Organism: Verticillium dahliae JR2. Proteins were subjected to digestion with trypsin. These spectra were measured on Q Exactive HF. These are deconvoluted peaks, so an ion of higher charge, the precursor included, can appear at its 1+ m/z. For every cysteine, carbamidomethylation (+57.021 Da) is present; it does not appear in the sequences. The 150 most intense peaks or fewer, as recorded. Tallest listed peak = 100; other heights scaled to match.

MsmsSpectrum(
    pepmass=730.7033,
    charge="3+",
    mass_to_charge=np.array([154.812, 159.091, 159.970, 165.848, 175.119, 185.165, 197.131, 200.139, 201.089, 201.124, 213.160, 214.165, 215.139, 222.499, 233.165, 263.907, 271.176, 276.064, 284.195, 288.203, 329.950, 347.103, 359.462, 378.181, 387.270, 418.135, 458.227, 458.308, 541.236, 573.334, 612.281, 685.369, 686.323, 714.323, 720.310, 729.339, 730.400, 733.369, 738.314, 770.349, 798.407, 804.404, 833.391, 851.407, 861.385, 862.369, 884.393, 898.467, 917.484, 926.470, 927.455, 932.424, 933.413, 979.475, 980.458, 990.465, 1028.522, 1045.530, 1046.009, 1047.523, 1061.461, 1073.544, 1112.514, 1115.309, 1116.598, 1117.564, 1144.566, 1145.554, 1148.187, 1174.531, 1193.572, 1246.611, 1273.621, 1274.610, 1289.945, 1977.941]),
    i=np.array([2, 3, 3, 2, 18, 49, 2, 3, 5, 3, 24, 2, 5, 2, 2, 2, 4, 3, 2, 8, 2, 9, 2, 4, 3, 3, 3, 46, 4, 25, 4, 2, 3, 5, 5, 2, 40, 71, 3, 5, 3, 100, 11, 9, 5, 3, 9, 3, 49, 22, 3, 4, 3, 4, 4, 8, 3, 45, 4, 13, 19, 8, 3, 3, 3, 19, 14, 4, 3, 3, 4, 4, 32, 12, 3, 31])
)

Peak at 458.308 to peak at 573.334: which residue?
A residue mass of 115.027, that of aspartate (D), matches the observed gap of 115.026.

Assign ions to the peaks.
175.119  y1
288.203  y2
387.270  y3
458.308  y4
573.334  y5
733.369  y6
804.404  y7
917.484  y8
1117.564  y10
1977.941  y17
1046.009  y18^2
213.160  b2
284.195  b3
798.407  b7
926.470  b8
1073.544  b9
1144.566  b10
1273.621  b11
271.176  y2-NH3
1028.522  y9-H2O
1246.611  y11-H2O
980.458  y17-H2O^2
185.165  a2
898.467  a8
201.089  AE internal
276.064  CD internal
347.103  ACD internal
418.135  ACDA internal
214.165  b2 isotope

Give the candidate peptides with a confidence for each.
VLAQDRDQFAELACDAVLR (almost certain)

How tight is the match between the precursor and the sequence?
Since the calculated m/z is 730.7039, the error works out to -0.8 ppm.